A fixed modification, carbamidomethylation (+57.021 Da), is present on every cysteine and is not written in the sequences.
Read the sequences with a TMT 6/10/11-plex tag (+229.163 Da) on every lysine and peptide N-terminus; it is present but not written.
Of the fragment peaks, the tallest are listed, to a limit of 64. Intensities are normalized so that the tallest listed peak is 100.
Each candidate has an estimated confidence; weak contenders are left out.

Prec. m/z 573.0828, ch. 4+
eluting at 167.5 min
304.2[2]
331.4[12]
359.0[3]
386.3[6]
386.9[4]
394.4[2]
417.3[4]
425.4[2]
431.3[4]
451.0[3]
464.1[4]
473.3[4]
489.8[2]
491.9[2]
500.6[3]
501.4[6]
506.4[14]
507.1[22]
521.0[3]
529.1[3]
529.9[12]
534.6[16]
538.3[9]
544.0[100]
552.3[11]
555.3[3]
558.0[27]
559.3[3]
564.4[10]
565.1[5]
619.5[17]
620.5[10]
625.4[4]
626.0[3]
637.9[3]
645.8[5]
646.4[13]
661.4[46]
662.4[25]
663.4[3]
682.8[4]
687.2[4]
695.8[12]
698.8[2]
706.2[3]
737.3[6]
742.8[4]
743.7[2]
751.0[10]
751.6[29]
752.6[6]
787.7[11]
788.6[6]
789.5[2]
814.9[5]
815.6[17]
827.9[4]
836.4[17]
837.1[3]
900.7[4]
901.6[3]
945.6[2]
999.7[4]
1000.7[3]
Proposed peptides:
* YLLPAIVHINHQPFLER - 99%
Mods: only the fixed ones | Chemical formula: C106[13C]4H170N27[15N]O25 | Precursor mass error: +1.1 ppm | Cleavages seen: 10 of 16 | Organism: Homo sapiens | Neutral mass: 2288.302 Da | Order not shown by the fragments: Y1-L2, P4-I6, H8-I9, N10-H11, E16-R17
Identified fragments: 304.2 -> y2, 331.4 -> y5^2, 417.3 -> y3, 506.4 -> b2, 521.0 -> y8^2, 544.0 -> b12^3, 558.0 -> y14^3, 564.4 -> y4, 619.5 -> b3, 661.4 -> y5, 662.4 -> y5 iso1, 695.8 -> y11^2, 751.0 -> b11^2, 787.7 -> y13^2 or b5, 836.4 -> y14^2, 900.7 -> b6, 901.6 -> b6 iso1, 999.7 -> b7, 1000.7 -> b7 iso1

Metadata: The biological material was derived from Homo sapiens. Conditions of this sample: run type: fraction series; strain: Jurkat; material: cells; health: T-cell acute lymphoblastic leukemia cell line; time: 4 hours; tmt channels: vehicle (DMSO) x3, ALV1 1 µM, ALV2 1 µM; fraction: 16. Cleavage enzyme: trypsin. Data were collected with CID fragmentation on Orbitrap Fusion Lumos. Fragments were measured at unit resolution, so match them within 0.5 m/z.